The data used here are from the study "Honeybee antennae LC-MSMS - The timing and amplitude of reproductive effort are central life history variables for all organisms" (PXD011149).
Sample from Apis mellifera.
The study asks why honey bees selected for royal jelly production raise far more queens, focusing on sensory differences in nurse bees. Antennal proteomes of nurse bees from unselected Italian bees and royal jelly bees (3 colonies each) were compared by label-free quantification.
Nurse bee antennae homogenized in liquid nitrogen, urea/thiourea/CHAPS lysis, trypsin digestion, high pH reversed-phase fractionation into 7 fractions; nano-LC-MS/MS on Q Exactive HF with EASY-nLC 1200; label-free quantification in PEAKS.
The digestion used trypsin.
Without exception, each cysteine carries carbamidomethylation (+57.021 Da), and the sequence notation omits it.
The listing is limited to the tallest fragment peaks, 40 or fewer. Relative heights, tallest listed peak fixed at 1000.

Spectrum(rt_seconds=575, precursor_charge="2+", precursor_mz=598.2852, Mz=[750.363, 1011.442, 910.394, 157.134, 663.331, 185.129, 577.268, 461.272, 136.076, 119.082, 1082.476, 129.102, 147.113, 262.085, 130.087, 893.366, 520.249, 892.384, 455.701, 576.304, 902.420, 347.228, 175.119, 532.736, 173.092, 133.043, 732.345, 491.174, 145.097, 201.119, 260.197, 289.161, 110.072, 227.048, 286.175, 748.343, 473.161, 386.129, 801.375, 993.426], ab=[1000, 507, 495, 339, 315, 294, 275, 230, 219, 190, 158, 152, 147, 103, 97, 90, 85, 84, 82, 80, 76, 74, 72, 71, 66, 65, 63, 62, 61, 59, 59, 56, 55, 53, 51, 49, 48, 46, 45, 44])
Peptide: LATCSSDNSIK (99%)
Theoretical neutral mass: 1194.5551 Da | Precursor error: +0.7 ppm | Share of listed intensity explained: 77% | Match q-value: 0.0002 | Protein: Protein SEC13 homolog (410030, A0A7M7GVY5) | Location: 28-38 | Species: Apis mellifera | Neutral mass: 1194.556 Da | Order not shown by the fragments: none
Annotated peaks:
  129.102 y1-H2O
  130.087 y1-NH3
  133.043 imm. C(cam)
  145.097 int(AT-CO)
  147.113 y1
  157.134 a2
  173.092 int(AT)
  185.129 b2
  260.197 y2
  262.085 int(TC)
  286.175 b3
  347.228 y3
  455.701 y8++
  461.272 y4
  532.736 y10-H2O++
  576.304 y5
  663.331 y6
  732.345 y7-H2O
  750.363 y7
  892.384 y8-H2O
  893.366 y8-NH3
  910.394 y8
  993.426 y9-H2O
  1011.442 y9
  1082.476 y10